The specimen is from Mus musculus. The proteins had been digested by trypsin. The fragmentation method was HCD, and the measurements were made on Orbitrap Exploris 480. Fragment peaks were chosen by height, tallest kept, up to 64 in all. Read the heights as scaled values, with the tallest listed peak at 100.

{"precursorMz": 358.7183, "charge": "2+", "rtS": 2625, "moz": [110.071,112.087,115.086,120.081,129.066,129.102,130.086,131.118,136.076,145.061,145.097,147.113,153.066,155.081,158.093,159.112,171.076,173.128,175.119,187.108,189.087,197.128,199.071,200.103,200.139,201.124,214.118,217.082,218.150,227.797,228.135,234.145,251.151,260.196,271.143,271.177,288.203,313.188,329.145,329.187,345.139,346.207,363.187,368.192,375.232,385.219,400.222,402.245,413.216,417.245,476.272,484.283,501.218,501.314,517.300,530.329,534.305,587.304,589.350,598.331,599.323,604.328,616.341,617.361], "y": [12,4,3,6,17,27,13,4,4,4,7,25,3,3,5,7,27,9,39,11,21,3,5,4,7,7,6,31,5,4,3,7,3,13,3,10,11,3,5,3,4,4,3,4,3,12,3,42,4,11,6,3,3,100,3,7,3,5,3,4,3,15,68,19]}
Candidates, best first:
1. VSLAQAK: 99%
PTMs: none; Theoretical neutral mass: 715.4228 Da; Bond coverage: 6 of 6; Organism: Mus musculus
Peak identities: y(1)-H2O (129.10) | y(1)-NH3 (130.09) | y(1) (147.11) | a(2) (159.11) | b(2) (187.11) | y(2)-H2O (200.14) | y(2)-NH3 (201.12) | y(2) (218.15) | y(3) (346.21) | y(4)-NH3 (400.22) | y(4) (417.25) | y(5) (530.33) | y(6) (617.36)